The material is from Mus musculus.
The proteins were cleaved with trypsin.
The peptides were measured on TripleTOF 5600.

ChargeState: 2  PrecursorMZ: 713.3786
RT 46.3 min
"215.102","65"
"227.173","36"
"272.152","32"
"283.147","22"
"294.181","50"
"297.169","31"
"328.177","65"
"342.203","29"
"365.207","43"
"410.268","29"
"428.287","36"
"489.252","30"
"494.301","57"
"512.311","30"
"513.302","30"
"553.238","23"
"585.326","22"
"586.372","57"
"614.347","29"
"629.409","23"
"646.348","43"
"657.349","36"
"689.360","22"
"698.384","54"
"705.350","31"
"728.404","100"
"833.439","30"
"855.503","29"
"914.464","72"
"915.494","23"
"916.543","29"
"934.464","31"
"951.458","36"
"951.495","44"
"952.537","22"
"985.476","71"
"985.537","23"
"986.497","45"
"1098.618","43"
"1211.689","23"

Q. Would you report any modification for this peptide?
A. No modification to report.

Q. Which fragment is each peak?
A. y2+ +FK = 294.181, y4+ +SI = 494.301, y5+ +Y = 657.349, y6+ +A = 728.404, y8+ +DA = 914.464, y11+ +IIA = 1211.689, b2+ +VD = 215.102, b5+ +IIA = 512.311, b7+ +DA = 698.384, DII internal = 342.203

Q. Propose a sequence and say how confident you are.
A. VDIIADAAYSIFK
Conf.: 0.90